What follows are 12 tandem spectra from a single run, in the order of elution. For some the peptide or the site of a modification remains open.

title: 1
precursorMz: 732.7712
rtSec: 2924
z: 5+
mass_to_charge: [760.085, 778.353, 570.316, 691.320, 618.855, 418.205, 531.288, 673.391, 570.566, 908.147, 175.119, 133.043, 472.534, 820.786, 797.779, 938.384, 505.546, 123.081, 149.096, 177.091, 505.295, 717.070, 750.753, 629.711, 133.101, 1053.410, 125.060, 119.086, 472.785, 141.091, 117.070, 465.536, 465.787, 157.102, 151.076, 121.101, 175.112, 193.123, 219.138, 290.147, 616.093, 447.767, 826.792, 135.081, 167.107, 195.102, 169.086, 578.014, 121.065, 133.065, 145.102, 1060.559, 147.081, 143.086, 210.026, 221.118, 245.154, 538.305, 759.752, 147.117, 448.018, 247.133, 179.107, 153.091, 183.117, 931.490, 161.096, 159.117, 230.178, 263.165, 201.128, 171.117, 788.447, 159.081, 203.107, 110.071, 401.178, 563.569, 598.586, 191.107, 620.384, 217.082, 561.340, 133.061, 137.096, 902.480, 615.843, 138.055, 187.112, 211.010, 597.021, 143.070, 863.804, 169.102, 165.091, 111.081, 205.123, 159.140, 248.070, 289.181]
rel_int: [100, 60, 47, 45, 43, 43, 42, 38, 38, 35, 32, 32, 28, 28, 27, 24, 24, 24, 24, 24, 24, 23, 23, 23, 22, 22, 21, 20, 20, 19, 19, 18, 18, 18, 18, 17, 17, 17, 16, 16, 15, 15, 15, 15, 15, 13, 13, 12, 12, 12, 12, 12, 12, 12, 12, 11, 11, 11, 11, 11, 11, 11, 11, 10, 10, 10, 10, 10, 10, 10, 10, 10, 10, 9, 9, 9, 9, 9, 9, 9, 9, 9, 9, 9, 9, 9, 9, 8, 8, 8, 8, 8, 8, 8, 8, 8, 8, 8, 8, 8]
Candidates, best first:
1. [TMT6plex]-LYEK[TMT6plex]EDHK[TMT6plex]GVMMELSEDC[Carbamidomethyl]SC[Carbamidomethyl]IQDR (0.99)
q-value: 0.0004; Source protein: Gamma-crystallin C (Crygc, Q61597); Protein's organism: Mus musculus; Neutral mass: 3658.820 Da; Order not shown by the fragments: L1-E5, H7-V10
Annotation: y1 175.119; y2 290.147; y3 418.205; y4 531.288; y5 691.320; y6 778.353; y7 938.384; y8 1053.410; b5^2 561.340; b6^2 618.855; b10^3 629.711; b11^3 673.391; b12^3 717.070; b13^3 760.085; b14^3 797.779; b15^3 826.792; b17^3 908.147; y3-17 401.178; imm(H) 110.071; imm(C(cam)) 133.043

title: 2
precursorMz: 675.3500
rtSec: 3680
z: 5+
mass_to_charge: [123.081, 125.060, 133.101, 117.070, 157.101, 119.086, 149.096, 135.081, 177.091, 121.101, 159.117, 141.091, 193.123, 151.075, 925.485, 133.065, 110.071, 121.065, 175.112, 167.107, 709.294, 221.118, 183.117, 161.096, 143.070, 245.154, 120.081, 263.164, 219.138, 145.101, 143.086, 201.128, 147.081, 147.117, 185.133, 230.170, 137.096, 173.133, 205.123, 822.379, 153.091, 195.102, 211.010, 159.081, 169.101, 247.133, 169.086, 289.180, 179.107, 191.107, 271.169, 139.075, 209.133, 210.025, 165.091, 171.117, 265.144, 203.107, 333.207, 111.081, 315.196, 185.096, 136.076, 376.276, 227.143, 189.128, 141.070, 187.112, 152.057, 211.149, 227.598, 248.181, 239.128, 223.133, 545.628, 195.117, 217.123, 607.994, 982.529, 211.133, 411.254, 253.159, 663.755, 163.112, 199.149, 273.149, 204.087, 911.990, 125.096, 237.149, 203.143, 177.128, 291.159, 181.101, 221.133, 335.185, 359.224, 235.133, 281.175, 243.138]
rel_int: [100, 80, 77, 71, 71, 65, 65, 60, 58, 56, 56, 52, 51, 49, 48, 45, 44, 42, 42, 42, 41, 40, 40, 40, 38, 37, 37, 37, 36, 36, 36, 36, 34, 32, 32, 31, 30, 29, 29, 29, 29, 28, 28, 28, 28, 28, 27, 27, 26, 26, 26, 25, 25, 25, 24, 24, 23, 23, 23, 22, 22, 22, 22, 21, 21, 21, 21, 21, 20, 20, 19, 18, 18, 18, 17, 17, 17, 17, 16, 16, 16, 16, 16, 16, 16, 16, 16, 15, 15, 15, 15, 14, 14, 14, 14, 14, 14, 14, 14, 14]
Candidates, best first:
1. [TMT6plex]-QIHEEEIRELQSQISDTSVVLSMDNSR (0.60)
2. another sequence or form (0.40)
Neutral mass: 3371.714 Da
Annotation: y6 709.294; y7 822.379; b11^3 545.628; b13^2 925.485; imm(H) 110.071; intact tag 230.170

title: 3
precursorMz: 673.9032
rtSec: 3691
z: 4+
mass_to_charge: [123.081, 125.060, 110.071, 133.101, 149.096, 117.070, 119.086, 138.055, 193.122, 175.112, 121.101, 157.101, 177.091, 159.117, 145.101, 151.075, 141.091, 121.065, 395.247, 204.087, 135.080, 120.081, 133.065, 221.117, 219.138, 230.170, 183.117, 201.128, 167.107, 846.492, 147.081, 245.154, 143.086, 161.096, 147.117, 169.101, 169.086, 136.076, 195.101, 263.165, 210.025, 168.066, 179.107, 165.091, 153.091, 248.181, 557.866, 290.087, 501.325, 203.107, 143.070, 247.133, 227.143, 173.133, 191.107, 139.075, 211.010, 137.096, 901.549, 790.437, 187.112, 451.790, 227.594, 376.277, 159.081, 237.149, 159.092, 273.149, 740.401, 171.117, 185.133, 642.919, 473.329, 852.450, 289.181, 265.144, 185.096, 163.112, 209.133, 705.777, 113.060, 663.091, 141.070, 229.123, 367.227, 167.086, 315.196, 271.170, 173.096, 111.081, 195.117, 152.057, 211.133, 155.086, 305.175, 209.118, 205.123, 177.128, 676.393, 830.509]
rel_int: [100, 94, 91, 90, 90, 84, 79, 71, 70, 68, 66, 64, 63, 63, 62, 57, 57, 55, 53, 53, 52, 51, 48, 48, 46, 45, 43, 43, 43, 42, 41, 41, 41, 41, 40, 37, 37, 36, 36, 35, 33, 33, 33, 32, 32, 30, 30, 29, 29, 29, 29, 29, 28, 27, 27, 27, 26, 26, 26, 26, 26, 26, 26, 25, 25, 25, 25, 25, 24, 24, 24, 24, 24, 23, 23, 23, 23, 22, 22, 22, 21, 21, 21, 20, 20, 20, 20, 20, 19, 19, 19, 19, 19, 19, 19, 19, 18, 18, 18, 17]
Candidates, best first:
1. [TMT6plex]-SK[TMT6plex]DIVLVAYC[Carbamidomethyl]ALGSQRPK[TMT6plex] (0.90)
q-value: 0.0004; Source protein: Aldo-keto reductase family 1, member C19 (Akr1c19, G3X9Y6); Protein's organism: Mus musculus; Neutral mass: 2691.584 Da; Order not shown by the fragments: S1-D3, Y9-L12, G13-R16
Annotation: y1 376.277; y2 473.329; y6 901.549; y11^2 740.401; b3^2 395.247; b4^2 451.790; b5^2 501.325; b6^2 557.866; b8^2 642.919; imm(Y) 136.076; intact tag 230.170

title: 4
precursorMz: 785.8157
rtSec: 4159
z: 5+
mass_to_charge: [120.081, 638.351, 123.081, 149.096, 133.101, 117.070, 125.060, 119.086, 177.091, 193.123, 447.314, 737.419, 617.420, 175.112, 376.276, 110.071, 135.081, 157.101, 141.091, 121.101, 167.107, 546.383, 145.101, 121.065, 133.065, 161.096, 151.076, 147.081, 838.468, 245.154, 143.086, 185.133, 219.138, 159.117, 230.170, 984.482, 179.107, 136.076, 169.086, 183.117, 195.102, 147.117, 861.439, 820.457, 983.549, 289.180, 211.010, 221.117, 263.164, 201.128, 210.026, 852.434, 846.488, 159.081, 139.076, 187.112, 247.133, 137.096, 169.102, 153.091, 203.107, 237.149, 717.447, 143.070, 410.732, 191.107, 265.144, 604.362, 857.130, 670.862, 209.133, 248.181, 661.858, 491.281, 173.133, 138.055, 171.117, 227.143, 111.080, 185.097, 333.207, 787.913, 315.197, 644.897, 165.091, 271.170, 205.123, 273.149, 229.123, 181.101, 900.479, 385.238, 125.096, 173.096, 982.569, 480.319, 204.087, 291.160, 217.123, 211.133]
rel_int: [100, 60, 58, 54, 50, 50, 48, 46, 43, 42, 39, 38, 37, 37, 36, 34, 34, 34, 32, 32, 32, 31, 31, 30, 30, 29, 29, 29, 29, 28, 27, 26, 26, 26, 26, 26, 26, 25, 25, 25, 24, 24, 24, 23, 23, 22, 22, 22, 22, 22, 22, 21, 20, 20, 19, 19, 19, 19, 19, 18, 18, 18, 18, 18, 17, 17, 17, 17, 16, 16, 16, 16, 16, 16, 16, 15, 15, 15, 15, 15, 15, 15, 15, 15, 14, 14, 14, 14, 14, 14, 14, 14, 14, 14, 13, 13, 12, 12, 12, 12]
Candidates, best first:
1. [TMT6plex]-GFGFVTFENEDVVEK[TMT6plex]VC[Carbamidomethyl]EIHFHEINNK[TMT6plex] (0.90)
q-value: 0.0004; Source protein: RNA-binding protein Musashi homolog 2 (Msi2, Q920Q6); Protein's organism: Mus musculus; Neutral mass: 3924.042 Da; Order not shown by the fragments: G1-G3, F7-F21
Annotation: y1 376.276; y3 604.362; y4 717.447; y5 846.488; y6 983.549; b3 491.281; b4 638.351; b5 737.419; b6 838.468; y2-17^2 237.149; b6-18 820.457; imm(H) 110.071; imm(F) 120.081; intact tag 230.170

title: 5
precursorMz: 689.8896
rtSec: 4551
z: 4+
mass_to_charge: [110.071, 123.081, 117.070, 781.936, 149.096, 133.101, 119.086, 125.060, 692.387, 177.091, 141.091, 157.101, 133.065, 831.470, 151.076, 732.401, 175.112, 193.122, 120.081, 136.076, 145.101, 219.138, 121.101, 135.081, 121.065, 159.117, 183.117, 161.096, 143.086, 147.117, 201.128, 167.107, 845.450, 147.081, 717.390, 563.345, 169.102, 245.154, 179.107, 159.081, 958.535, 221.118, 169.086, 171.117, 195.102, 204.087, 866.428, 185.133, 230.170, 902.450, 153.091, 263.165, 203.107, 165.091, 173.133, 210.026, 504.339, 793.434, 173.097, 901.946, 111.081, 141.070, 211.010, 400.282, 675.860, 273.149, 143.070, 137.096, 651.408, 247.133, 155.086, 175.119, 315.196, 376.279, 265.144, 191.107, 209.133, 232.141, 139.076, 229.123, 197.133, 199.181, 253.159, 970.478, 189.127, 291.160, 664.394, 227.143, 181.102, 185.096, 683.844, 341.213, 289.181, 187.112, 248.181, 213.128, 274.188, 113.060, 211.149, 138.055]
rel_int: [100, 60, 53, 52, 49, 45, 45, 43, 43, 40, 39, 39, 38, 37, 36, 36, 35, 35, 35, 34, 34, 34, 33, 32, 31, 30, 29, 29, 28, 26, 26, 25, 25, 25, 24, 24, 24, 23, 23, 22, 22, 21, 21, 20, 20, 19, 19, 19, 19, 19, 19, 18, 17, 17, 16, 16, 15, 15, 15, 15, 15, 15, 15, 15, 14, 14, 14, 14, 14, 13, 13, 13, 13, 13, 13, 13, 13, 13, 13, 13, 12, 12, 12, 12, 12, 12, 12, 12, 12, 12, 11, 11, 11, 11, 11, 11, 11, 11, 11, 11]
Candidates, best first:
1. [TMT6plex]-TELVERTEYLVVHLQGSLVEGR (0.90)
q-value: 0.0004; Source protein: Aminopeptidase N (Anpep, P97449); Protein's organism: Mus musculus; Neutral mass: 2755.529 Da; Order not shown by the fragments: T1-Y9, G16-E20
Annotation: y1 175.119; y2 232.141; y7 717.390; y8 845.450; y9 958.535; b9^2 675.860; b10^2 732.401; b11^2 781.936; b12^2 831.470; imm(H) 110.071; imm(Y) 136.076; intact tag 230.170

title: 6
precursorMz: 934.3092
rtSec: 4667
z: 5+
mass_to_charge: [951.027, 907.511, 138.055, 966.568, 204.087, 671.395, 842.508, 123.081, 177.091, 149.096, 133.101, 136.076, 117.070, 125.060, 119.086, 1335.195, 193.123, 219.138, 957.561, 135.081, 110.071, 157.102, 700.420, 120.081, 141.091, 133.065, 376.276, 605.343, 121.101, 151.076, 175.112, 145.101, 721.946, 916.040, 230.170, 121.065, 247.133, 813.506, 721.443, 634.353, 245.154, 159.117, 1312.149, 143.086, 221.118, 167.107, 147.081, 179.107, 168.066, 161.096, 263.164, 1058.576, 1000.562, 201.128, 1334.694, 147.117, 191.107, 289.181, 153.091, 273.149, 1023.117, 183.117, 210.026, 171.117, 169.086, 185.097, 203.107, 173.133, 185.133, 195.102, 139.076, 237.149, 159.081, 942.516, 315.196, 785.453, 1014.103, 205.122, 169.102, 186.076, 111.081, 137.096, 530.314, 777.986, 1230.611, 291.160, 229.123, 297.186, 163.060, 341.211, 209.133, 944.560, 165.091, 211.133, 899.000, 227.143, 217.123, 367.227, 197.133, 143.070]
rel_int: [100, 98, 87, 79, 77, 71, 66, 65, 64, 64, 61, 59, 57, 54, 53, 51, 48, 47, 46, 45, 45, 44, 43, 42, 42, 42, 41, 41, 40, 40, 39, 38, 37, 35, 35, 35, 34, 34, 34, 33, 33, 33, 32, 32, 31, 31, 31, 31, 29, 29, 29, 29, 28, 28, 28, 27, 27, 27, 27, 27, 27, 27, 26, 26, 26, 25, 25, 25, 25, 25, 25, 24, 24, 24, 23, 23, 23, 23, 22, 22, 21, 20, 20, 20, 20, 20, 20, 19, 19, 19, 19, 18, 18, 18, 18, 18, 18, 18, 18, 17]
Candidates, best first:
1. [TMT6plex]-NVSIGIVGK[TMT6plex]DLEFTIYDDDDVSPFLDGLEERPQRK[TMT6plex] (0.90)
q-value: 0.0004; Source protein: Proteasome subunit alpha type-1 (Psma1, Q9R1P4); Protein's organism: Mus musculus; Neutral mass: 4666.510 Da; Order not shown by the fragments: N1-S3, I4-G5, V7-D10, P23-F24, L25-D26, G27-R34
Annotation: y1 376.276; y9^2 671.395; y11^2 785.453; y13^2 907.511; y13^3 605.343; y14^2 951.027; y14^3 634.353; y15^2 1000.562; y19^2 1230.611; y20^2 1312.149; b3 530.314; b5 700.420; b6 813.506; b10^2 721.443; b11^2 777.986; b12^2 842.508; b13^2 916.040; b14^2 966.568; b15^2 1023.117; b20^2 1334.694; y13-17^2 899.000; y14-17^2 942.516; b14-18^2 957.561; b15-18^2 1014.103; imm(F) 120.081; imm(Y) 136.076; intact tag 230.170; b10^2 M+1 721.946; b20^2 M+1 1335.195

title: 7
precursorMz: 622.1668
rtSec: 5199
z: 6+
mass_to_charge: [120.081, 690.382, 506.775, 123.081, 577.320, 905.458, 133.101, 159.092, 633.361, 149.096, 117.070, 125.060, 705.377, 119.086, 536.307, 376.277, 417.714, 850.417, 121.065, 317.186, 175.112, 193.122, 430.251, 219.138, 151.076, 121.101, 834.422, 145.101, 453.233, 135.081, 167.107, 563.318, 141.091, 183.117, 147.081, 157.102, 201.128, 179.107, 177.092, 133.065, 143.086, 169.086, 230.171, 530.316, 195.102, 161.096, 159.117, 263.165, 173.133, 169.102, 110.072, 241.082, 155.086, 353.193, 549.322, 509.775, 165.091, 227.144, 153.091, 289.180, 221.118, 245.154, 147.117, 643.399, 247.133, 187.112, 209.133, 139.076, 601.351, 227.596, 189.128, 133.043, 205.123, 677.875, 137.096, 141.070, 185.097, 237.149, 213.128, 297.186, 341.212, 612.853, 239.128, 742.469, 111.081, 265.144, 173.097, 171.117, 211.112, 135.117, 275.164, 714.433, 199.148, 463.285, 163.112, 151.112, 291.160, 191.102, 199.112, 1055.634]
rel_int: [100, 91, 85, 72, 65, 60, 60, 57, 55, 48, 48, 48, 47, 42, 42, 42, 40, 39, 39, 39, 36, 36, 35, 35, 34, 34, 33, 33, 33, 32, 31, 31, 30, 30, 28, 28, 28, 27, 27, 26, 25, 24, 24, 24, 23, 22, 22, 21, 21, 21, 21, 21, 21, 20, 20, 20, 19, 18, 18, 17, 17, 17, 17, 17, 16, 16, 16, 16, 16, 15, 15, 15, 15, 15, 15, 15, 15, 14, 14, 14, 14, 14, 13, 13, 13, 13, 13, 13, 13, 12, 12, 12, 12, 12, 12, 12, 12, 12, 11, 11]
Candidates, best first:
1. [TMT6plex]-EAFQEALAAAGDK[TMT6plex]LVVVDFSATWC[Carbamidomethyl]GPC[Carbamidomethyl]K[TMT6plex] (0.90)
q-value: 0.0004; Source protein: Thioredoxin (Txn, P10639); Protein's organism: Mus musculus; Neutral mass: 3726.957 Da; Order not shown by the fragments: E1-A2, L7-W23
Annotation: y1 376.277; y2 536.307; y3 633.361; y3^2 317.186; y4 690.382; y5 850.417; b2 430.251; b3 577.320; b4 705.377; b5 834.422; b6 905.458; a3 549.322; int GDK[TMT6plex] 530.316; int AGDK[TMT6plex] 601.351; int GDK[TMT6plex]L 643.399; imm(F) 120.081; imm(C(cam)) 133.043; imm(W) 159.092; intact tag 230.171

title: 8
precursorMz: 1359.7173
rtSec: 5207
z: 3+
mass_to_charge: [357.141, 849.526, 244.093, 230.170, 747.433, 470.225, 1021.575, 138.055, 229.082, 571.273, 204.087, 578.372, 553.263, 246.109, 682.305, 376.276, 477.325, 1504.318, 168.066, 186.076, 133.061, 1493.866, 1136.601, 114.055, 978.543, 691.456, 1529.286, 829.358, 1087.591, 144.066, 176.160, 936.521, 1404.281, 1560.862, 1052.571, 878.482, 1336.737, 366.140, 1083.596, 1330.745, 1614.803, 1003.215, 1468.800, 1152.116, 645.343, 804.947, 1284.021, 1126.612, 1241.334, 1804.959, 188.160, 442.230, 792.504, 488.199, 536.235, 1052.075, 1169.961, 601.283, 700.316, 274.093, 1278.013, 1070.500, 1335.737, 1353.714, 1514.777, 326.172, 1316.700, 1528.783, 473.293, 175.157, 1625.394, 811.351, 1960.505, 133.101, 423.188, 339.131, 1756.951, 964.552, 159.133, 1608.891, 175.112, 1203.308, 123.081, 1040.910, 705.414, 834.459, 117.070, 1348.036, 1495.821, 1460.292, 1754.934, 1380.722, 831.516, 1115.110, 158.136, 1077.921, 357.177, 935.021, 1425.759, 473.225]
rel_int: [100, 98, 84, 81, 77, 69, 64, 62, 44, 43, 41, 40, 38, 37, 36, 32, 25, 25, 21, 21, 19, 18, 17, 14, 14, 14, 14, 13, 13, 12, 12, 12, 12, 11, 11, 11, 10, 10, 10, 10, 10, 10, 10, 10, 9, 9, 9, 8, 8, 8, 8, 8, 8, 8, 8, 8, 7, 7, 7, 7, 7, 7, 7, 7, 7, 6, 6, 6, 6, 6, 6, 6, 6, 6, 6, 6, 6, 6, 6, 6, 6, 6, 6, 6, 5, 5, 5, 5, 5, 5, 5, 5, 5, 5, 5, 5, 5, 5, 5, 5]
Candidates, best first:
1. [Acetyl]-ADQLTEEQIAEFK[TMT6plex]EAFSLFDK[TMT6plex]DGDGTITTK[TMT6plex] (0.99)
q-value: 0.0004; Neutral mass: 4076.130 Da; Order not shown by the fragments: none
Annotation: y1 376.276; y2 477.325; y3 578.372; y4 691.456; y5 792.504; y6 849.526; y7 964.552; y8 1021.575; y9 1136.601; y10 1493.866; y10^2 747.433; y11 1608.891; y11^2 804.947; y12^2 878.482; y13^2 935.021; y14^2 978.543; y15^2 1052.075; y16^2 1087.591; y17^2 1152.116; y18^2 1330.745; y19^2 1404.281; y20^2 1468.800; y21^2 1504.318; y22^2 1560.862; b1 114.055; b2 229.082; b3 357.141; b4 470.225; b5 571.273; b6 700.316; b7 829.358; b9 1070.500; b22^2 1528.783; b24^2 1614.803; y6-18 831.516; y20-17^2 1460.292; b3-18 339.131; b5-18 553.263; b6-18 682.305; b7-18 811.351; a4 442.230; precursor-18^3 1353.714; int DQ 244.093; int DQL 357.177; int LTEE 473.225; int DK[TMT6plex] 473.293; int TEEQ 488.199; int DK[TMT6plex]DG 645.343; int AEFK[TMT6plex] 705.414; intact tag 230.170; y15^2 M+1 1052.571; b22^2 M+1 1529.286

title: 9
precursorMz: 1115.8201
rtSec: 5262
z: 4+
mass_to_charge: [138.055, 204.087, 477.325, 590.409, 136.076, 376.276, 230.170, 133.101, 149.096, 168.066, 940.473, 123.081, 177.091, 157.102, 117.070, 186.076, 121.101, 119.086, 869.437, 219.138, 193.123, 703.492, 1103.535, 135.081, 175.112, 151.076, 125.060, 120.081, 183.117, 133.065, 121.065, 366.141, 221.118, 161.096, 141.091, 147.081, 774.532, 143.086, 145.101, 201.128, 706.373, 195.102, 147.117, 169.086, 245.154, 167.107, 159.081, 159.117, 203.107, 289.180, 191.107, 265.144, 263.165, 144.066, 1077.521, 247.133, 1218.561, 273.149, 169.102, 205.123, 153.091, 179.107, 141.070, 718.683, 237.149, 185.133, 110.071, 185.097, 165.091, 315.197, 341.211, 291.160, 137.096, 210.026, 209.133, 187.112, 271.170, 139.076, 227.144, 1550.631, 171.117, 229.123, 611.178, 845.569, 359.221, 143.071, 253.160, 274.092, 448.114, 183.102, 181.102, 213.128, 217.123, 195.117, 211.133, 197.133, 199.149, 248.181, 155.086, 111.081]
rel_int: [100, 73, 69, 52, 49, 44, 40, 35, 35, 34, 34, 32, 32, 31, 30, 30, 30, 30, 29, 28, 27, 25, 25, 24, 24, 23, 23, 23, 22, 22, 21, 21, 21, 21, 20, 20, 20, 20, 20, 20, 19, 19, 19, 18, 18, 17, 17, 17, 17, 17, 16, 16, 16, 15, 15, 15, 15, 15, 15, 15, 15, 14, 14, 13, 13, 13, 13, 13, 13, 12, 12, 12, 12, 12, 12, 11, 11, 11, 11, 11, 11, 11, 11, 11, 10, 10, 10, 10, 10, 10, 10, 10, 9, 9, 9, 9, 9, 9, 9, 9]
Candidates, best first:
1. [TMT6plex]-GYQQYAYDGC[Carbamidomethyl]DYIALNEDLK[TMT6plex]TWTAADMAALITK[TMT6plex] (0.90)
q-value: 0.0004; Neutral mass: 4459.251 Da; Order not shown by the fragments: G1-Q4, G9-D11, Y12-M27
Annotation: y1 376.276; y2 477.325; y3 590.409; y4 703.492; y5 774.532; y6 845.569; b4 706.373; b5 869.437; b6 940.473; b7 1103.535; b8 1218.561; b11 1550.631; imm(Y) 136.076; intact tag 230.170

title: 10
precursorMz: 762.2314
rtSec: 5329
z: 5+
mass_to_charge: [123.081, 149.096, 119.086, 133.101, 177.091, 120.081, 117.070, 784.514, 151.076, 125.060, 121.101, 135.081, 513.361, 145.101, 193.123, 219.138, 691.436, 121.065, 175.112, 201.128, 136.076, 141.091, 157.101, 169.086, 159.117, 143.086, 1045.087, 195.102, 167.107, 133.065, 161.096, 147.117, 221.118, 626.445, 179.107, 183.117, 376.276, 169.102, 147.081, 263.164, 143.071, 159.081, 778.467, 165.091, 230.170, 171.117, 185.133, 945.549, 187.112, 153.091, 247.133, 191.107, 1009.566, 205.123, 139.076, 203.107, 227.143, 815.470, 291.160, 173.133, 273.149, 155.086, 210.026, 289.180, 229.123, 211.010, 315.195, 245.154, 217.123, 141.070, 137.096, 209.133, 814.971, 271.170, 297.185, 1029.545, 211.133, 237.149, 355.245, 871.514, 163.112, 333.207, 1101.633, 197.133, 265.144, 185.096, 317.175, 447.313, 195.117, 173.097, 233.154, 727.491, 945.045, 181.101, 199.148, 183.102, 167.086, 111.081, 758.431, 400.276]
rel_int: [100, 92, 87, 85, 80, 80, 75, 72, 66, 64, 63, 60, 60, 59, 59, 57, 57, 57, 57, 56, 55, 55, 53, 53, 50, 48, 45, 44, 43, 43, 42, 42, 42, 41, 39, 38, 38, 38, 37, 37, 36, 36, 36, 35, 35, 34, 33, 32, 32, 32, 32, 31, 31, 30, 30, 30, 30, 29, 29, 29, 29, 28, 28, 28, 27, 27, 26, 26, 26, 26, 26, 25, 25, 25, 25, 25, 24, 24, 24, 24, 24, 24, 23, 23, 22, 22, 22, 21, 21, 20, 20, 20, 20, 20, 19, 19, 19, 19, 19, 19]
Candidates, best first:
1. [TMT6plex]-VALITGITGQDGSYLAEFLLEK[TMT6plex]GYEVHGIVR (0.90)
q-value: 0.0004; Source protein: GDP-mannose 4,6 dehydratase (Gmds, Q8K0C9); Protein's organism: Mus musculus; Neutral mass: 3806.121 Da; Order not shown by the fragments: V1-A2, I7-Y14, E21-K22, G23-R31
Annotation: y9 1029.545; y11^2 758.431; y12^2 814.971; y13^2 871.514; y14^2 945.045; y15^2 1009.566; y16^2 1045.087; y17^2 1101.633; b2 400.276; b3 513.361; b4 626.445; b5 727.491; b6 784.514; imm(F) 120.081; imm(Y) 136.076; intact tag 230.170; y12^2 M+1 815.470; y14^2 M+1 945.549

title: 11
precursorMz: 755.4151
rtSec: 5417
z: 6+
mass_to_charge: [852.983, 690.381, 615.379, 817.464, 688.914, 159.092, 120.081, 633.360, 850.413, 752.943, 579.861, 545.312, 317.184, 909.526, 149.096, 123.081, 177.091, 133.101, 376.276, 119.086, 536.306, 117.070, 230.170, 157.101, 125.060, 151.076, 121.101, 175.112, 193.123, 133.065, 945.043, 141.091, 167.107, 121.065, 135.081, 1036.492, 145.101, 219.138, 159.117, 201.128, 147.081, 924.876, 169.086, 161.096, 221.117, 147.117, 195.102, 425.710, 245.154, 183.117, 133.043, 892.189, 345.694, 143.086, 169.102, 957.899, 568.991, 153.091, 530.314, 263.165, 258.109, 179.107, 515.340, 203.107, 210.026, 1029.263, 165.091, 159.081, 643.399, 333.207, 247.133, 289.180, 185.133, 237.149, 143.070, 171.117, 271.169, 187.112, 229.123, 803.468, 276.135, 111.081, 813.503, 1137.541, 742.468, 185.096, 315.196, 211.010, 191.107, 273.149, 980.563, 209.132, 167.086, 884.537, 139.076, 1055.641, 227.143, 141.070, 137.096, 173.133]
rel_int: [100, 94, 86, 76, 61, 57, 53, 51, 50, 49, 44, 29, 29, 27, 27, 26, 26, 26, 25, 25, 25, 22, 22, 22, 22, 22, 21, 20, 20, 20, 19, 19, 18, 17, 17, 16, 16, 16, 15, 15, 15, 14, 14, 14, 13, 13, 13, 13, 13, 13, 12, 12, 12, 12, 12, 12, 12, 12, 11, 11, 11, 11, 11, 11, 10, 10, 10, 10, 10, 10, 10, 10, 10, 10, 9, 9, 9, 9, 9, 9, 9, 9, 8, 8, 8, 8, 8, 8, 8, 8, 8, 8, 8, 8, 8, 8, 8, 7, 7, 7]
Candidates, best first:
1. [TMT6plex]-LIESK[TMT6plex]EAFQEALAAAGDK[TMT6plex]LVVVDFSATWC[Carbamidomethyl]GPC[Carbamidomethyl]K[TMT6plex] (0.99)
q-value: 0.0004; Source protein: Thioredoxin (Txn, P10639); Protein's organism: Mus musculus; Neutral mass: 4526.447 Da; Order not shown by the fragments: L1-K5, A15-V20, V22-D23, F24-A26
Annotation: y1 376.276; y2 536.306; y3 633.360; y3^2 317.184; y4 690.381; y4^2 345.694; y5 850.413; y5^2 425.710; y6 1036.492; y7 1137.541; b5^2 515.340; b6^2 579.861; b7^2 615.379; b8^2 688.914; b9^2 752.943; b10^2 817.464; b11^2 852.983; b12^2 909.526; b13^2 945.043; b14^2 980.563; b20^3 924.876; b21^3 957.899; b23^3 1029.263; int QE 258.109; int FQ 276.135; int GDK[TMT6plex] 530.314; int GDK[TMT6plex]L 643.399; imm(F) 120.081; imm(C(cam)) 133.043; imm(W) 159.092; intact tag 230.170

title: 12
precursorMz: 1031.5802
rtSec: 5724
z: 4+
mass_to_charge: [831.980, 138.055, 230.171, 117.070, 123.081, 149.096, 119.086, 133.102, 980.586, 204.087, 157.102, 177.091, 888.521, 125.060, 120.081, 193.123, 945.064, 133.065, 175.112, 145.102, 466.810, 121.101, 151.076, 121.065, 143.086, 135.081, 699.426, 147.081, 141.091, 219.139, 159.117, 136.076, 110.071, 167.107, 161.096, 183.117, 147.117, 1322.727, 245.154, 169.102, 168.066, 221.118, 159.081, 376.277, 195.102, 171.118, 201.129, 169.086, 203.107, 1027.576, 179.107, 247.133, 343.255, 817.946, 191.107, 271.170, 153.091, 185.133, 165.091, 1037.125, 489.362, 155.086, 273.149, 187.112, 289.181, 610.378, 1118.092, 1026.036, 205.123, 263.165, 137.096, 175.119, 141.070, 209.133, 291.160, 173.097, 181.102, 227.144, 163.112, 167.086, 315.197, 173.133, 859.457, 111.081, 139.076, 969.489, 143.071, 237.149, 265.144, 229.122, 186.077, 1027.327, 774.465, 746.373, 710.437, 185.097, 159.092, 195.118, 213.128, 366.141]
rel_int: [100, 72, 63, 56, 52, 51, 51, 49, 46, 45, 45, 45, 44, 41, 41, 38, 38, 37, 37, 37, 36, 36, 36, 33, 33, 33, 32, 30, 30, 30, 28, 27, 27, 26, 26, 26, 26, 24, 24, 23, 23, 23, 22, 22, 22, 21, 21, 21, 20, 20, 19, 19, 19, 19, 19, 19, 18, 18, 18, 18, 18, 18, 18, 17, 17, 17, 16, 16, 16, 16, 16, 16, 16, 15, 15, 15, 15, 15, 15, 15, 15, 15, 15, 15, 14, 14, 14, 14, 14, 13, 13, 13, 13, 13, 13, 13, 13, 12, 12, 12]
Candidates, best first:
1. [TMT6plex]-ILQDYK[TMT6plex]SLQDIIAILGMDELSEEDK[TMT6plex]LTVSR (0.90)
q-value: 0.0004; Source protein: ATP synthase F(1) complex catalytic subunit beta, mitochondrial (Atp5f1b, P56480); Protein's organism: Mus musculus; Neutral mass: 4122.292 Da; Order not shown by the fragments: L2-D4, Y5-K6, S7-L8, G16-D18, E19-D24, K25-S29
Annotation: y1 175.119; y6^2 466.810; y12^2 817.946; y15^2 969.489; y16^2 1026.036; y18^2 1118.092; y21^3 859.457; b1 343.255; b4 699.426; b6^2 610.378; b8^2 710.437; b9^2 774.465; b10^2 831.980; b11^2 888.521; b12^2 945.064; b13^2 980.586; b14^2 1037.125; precursor-17^4 1027.327; imm(Y) 136.076; intact tag 230.171; precursor-17^4 M+1 1027.576

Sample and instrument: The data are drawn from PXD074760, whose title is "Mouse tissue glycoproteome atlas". Biological source: Mus musculus. This study builds a tissue-resolved N-glycoproteome and proteome atlas of adult male and female C57BL/6N mice across 19 tissues to find sex-linked glycosylation differences. For each tissue, digests from five male and five female mice plus a pooled reference were TMT11plex-labelled, then analysed as HILIC-enriched glycopeptide and unenriched peptide fractions. The protein sample was treated with trypsin for digestion. These are HCD spectra acquired on Orbitrap Exploris 240.